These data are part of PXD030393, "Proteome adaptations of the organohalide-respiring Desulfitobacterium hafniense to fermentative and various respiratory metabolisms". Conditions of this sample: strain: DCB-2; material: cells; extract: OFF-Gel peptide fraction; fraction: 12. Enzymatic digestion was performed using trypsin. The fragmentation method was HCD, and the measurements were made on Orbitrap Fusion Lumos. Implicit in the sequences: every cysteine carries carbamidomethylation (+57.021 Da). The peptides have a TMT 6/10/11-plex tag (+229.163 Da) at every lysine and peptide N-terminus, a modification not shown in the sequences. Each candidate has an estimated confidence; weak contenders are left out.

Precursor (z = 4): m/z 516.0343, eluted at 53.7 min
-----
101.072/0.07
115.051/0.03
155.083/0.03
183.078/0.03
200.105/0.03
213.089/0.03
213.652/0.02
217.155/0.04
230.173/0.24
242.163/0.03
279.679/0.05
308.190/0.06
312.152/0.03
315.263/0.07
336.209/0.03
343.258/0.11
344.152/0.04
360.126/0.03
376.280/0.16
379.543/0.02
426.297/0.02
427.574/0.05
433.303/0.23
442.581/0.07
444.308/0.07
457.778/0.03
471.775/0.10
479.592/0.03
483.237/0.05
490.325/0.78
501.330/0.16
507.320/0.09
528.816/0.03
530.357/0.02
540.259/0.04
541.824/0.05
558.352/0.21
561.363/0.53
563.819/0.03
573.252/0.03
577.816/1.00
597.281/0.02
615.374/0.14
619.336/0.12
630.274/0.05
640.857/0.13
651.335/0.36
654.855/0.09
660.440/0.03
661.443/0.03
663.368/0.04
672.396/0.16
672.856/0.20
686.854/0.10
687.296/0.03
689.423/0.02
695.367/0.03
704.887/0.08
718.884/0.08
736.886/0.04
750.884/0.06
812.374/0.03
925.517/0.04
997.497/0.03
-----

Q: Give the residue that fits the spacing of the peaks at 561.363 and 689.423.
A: A gap of 128.060 fits glutamine (Q), residue mass 128.059.

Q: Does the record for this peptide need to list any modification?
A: Yes, the peptide bears oxidation on M12.

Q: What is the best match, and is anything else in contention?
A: ITGGGGGGRPDM[+15.9949]AQAGGK - confident, 99%

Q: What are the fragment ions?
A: 376.28 (y1) | 433.30 (y2) | 217.16 (y2^2+) | 490.33 (y3) | 561.36 (y4) | 689.42 (y5) | 695.37 (y12^2+) | 343.26 (b1) | 444.31 (b2) | 501.33 (b3) | 558.35 (b4) | 615.37 (b5) | 672.40 (b6) | 471.78 (b9^2+) | 577.82 (b11^2+) | 651.34 (b12^2+) | 686.85 (b13^2+) | 750.88 (b14^2+) | 663.37 (y12-CH4SO^2+) | 426.30 (b2-H2O) | 925.52 (b9-NH3) | 315.26 (a1) | 530.36 (a4) | 115.05 (int. GG) | 200.11 (int. AQ) | 213.09 (int. PD) | 360.13 (int. PDM[+15.9949]) | 101.07 (Imm-Q) | 230.17 (intact tag)

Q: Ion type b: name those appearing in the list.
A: b1, b2, b3, b4, b5, b6, b9, b11, b12, b13 and b14.

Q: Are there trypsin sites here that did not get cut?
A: None.

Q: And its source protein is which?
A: Alanine--tRNA ligase (alaS, Q24UT2), residues 837 to 854.

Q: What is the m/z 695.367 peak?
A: You are looking at y12^2+ at m/z 695.367, which corresponds to the last 12 residues (GGRPDMAQAGGK), charge 2+.